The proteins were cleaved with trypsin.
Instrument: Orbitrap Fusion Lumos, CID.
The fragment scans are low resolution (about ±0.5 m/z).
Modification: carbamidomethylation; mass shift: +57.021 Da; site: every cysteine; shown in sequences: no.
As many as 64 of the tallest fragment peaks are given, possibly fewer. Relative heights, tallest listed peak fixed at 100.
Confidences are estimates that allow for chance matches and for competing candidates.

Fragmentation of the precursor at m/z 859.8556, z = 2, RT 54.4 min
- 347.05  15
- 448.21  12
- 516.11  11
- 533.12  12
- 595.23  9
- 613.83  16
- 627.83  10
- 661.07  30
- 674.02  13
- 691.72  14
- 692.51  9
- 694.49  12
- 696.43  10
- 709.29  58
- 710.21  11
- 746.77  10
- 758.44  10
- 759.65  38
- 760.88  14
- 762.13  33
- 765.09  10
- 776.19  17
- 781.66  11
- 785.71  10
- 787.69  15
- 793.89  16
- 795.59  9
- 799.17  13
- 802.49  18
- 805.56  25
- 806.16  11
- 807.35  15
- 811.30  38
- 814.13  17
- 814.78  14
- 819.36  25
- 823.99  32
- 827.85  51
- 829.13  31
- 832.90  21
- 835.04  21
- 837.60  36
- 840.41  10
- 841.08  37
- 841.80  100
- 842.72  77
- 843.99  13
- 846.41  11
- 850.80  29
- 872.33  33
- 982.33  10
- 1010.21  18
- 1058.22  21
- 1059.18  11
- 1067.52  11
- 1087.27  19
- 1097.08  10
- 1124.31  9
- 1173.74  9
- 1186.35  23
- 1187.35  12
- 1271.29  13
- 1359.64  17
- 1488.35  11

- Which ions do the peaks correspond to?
  * 347.05 = y3+
* 448.21 = y4+
* 533.12 = b5+
* 595.23 = y5+
* 661.07 = b6+
* 709.29 = y6+
* 710.21 = y6+ isotope
* 759.65 = y13++
* 776.19 = b7+
* 823.99 = y14++
* 829.13 = b8-H2O+
* 850.80 = parent-H2O++
* 872.33 = y7+
* 1010.21 = b9+
* 1058.22 = y9+
* 1059.18 = y9+ isotope
* 1124.31 = b10+
* 1186.35 = y10+
* 1187.35 = y10+ isotope
* 1271.29 = b11+

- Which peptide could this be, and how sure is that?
  AECTAQDAYNFTDGR [firm, 99%]

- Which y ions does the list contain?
  y3, y4, y5, y6, y7, y9, y10, y13 and y14.

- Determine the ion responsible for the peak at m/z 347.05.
  The ion observed at m/z 347.05 is y3+. It represents the last 3 residues (DGR), charge 1+.